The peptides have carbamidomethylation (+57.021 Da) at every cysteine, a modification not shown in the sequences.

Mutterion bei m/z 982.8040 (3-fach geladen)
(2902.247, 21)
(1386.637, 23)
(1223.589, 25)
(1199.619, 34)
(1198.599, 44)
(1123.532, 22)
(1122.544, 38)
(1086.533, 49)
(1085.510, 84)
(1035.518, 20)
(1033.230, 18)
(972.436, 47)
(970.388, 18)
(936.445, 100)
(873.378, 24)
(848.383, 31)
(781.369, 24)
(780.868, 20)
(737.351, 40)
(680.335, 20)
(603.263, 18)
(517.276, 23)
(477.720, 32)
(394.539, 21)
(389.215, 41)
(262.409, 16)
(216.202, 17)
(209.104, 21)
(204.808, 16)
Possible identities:
* HASTVEM[Oxidation]TVLLSQM[Oxidation]YTSVAQGYQNQK (prob. 0.99)
Chemical formula: C125H200N34O44S2 | Calculated monoisotopic mass: 2945.3899 Da | Backbone bonds with an ion: 14 of 25 | Protein's organism: Aspergillus brasiliensis | Order not fixed by the main ion series: H1-A2, S3-T8, S12-M14, A19-Q20, N24-K26
Fragment assignments: 209.104 b2 | 389.215 y3 | 477.720 b9-H2O++ | 517.276 y4 | 680.335 y5 | 737.351 y6 | 780.868 b14++ | 781.369 b14++ iso1 | 848.383 y7-NH3 | 873.378 b8 | 936.445 y8 | 972.436 b9 | 1035.518 y9 | 1085.510 b10 | 1122.544 y10 | 1198.599 b11 | 1223.589 y11 | 1386.637 y12

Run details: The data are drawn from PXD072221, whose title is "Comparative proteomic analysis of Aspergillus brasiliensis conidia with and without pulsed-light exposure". Taxon: Aspergillus brasiliensis CBS 101740. The sample: strain: CBS 101740; material: conidia; treatment: pulsed light; dose: 1.24 J/cm2. The protease used was trypsin. Which instrument? Q Exactive HF.